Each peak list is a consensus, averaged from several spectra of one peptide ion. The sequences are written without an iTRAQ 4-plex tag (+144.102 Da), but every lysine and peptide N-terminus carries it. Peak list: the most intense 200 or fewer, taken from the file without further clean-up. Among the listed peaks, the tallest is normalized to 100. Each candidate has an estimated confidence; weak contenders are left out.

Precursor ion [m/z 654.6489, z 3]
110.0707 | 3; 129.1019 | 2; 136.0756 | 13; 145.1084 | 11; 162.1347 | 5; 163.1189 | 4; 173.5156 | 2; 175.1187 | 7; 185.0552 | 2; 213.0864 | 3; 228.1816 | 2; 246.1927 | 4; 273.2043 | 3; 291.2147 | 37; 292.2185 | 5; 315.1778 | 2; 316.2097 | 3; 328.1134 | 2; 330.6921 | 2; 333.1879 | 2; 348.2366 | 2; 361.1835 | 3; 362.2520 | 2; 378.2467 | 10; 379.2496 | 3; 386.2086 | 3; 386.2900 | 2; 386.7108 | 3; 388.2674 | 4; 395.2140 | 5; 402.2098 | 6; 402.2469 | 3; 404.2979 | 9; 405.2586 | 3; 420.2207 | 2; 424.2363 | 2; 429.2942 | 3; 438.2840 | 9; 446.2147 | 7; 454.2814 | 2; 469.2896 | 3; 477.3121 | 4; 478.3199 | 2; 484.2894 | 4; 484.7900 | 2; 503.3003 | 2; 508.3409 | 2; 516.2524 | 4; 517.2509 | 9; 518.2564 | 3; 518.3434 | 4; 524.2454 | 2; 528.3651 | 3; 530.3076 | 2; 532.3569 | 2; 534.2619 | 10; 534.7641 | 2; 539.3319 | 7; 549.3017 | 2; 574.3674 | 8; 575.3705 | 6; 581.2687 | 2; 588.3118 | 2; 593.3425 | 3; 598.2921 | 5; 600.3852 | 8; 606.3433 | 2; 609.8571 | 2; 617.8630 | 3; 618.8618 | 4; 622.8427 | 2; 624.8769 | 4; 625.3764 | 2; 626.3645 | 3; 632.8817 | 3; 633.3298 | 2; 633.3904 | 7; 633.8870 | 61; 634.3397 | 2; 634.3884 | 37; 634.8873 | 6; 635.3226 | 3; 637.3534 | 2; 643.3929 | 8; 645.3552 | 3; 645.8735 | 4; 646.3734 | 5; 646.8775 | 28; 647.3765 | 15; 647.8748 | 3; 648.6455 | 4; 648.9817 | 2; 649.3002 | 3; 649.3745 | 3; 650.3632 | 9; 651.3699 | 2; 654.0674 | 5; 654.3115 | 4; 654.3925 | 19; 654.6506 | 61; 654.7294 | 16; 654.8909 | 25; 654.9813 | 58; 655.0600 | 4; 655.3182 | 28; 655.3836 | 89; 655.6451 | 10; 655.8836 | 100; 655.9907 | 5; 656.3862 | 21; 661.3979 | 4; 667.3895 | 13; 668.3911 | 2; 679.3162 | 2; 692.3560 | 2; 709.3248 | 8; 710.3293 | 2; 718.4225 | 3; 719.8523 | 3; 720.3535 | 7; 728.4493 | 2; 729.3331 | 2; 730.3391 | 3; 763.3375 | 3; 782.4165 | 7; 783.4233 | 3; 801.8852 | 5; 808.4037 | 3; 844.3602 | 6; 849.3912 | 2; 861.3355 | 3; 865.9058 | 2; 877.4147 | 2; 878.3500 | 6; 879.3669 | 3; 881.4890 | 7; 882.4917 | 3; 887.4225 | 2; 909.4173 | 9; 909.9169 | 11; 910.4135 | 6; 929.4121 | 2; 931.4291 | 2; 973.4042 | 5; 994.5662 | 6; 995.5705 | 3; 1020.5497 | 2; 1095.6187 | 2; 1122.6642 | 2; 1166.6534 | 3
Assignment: SEYGQVSYDESLERR
Confidence: 0.90
Other possibilities: none in contention
Mods: only the fixed ones
Formula: C80[13C]3H128N23[15N]O31
Theoretical neutral mass: 1960.9248 Da
Protein: Protein DOP1 homolog PFC0245c (PFC0245c, O97239)
Protein positions: 454-468
Protein's organism: Plasmodium falciparum
Peak annotations: 136.08 immonium Y | 145.11 whole tag | 175.12 y1 | 330.69 y5^2 | 333.19 a2 | 361.18 b2 | 386.21 y6-18^2 | 386.71 y6-18^2 iso1 | 395.21 y6^2 | 524.25 b3 | 534.26 y8^2 | 534.76 y8^2 iso1 | 581.27 b4 | 648.65 prec-18^3 | 648.98 prec-18^3 iso1 | 654.65 prec^3 | 654.98 prec^3 iso1 | 655.32 prec^3 iso2 | 655.65 prec^3 iso3 | 709.32 b5 | 710.33 b5 iso1 | 719.85 y12^2 | 808.40 b6 | 865.91 y14^2 | 877.41 b7-18 | 887.42 y7-17

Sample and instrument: Sample organism: Plasmodium falciparum. The fragmentation method was HCD.